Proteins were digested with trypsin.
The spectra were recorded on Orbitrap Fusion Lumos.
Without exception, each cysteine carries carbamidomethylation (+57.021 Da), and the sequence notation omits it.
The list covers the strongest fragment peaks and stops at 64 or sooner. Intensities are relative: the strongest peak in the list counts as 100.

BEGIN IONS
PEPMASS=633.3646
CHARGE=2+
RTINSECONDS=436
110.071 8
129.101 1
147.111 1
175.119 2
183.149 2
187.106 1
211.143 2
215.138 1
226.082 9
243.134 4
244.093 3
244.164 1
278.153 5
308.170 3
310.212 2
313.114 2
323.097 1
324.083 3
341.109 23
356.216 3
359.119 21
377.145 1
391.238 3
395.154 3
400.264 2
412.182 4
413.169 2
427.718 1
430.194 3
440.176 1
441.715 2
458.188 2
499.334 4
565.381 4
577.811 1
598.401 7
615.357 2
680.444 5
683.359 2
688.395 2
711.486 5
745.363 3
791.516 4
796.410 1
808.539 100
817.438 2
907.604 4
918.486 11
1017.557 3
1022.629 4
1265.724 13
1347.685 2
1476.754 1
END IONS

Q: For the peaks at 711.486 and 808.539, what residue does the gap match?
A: They sit 97.053 apart, and that matches proline (P) (residue mass 97.053).

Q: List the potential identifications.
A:
* ENDVPLVVRPK (prob. 0.99)

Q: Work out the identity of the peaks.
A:
- y1-H2O, 129.101
- y1, 147.111
- internal-PL-CO, 183.149
- internal-PL, 211.143
- b2-H2O, 226.082
- b2, 244.093
- y2, 244.164
- internal-VPL, 310.212
- b3-H2O, 341.109
- b3, 359.119
- y3, 400.264
- a4, 430.194
- b4-H2O, 440.176
- b4, 458.188
- y4, 499.334
- internal-PLVVR, 565.381
- y5, 598.401
- y6, 711.486
- y7-NH3, 791.516
- y7, 808.539
- y8, 907.604
- y9, 1022.629
- prec, 1265.724

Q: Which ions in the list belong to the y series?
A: y1, y2, y3, y4, y5, y6, y7, y8 and y9.